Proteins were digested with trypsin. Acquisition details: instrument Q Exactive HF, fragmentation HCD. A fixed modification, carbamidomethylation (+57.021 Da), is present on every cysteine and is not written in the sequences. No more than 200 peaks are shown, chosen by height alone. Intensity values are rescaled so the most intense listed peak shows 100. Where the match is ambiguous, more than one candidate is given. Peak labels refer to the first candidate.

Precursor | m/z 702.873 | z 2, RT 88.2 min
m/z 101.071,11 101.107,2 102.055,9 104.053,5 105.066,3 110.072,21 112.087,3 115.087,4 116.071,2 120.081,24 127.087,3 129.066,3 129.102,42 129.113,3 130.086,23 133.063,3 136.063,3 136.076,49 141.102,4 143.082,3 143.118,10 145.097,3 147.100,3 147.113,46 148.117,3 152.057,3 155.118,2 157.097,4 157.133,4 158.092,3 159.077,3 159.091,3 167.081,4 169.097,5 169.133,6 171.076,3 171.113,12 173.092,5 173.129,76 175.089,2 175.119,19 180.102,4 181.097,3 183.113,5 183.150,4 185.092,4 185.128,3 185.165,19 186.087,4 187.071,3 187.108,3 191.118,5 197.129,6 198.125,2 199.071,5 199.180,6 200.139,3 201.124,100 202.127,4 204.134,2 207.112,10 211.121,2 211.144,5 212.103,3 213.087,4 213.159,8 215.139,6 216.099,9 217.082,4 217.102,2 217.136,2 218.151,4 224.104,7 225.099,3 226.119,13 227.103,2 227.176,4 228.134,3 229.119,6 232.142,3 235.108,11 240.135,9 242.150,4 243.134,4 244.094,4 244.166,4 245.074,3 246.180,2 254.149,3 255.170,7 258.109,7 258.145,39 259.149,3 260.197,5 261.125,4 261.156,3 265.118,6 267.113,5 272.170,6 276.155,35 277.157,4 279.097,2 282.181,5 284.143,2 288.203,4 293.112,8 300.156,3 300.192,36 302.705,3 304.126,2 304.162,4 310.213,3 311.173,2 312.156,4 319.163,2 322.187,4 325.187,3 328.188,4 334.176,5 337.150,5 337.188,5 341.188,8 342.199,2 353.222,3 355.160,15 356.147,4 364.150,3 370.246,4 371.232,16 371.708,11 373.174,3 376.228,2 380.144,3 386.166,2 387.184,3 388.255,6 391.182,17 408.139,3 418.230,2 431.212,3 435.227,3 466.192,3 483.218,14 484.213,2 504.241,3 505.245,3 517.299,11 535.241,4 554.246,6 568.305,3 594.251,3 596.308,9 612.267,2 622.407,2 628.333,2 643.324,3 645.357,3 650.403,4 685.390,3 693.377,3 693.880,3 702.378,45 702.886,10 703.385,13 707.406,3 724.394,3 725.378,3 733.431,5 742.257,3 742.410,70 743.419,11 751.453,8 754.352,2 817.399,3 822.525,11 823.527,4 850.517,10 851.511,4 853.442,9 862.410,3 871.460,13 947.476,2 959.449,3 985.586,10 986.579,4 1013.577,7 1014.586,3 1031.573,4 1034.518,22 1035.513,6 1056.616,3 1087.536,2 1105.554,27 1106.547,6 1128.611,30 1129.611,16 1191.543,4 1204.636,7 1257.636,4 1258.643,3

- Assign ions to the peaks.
  147.113 = y1, 260.197 = y2, 388.255 = y3, 517.299 = y4, 645.357 = y5, 742.410 = y6, 371.708 = y6^2, 871.460 = y7, 1034.518 = y8, 1105.554 = y9, 201.124 = b2, 300.192 = b3, 371.232 = b4, 129.102 = y1-H2O, 130.086 = y1-NH3, 370.246 = y3-H2O, 628.333 = y5-NH3, 724.394 = y6-H2O, 725.378 = y6-NH3, 853.442 = y7-H2O, 1087.536 = y9-H2O, 183.113 = b2-H2O, 282.181 = b3-H2O, 353.222 = b4-H2O, 173.129 = a2, 143.118 = int VA-CO, 171.113 = int VA, 185.165 = int LV-CO, 198.125 = int PQ-CO, 207.112 = int AY-CO, 213.159 = int LV, 226.119 = int PQ, 227.103 = int EP, 235.108 = int AY, 242.150 = int QL, 258.109 = int QE, 265.118 = int YE-CO, 293.112 = int YE, 334.176 = int VAY, 337.150 = int EPQ-H2O, 355.160 = int EPQ, 364.150 = int AYE, 386.166 = int QEQ, 483.218 = int PQEQ, 596.308 = int PQEQL, 101.071 = Q immonium, 101.107 = K immonium, 102.055 = E immonium, 136.076 = Y immonium, 148.117 = y1 13C, 202.127 = b2 13C, 743.419 = y6 13C, 1035.513 = y8 13C

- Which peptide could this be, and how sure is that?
  * SLVAYEPQEQLK: 99%

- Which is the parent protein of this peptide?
  FH2 domain-containing protein (CELE_Y55F3AM.13, Q9N362, Caenorhabditis elegans), residues 180 to 191.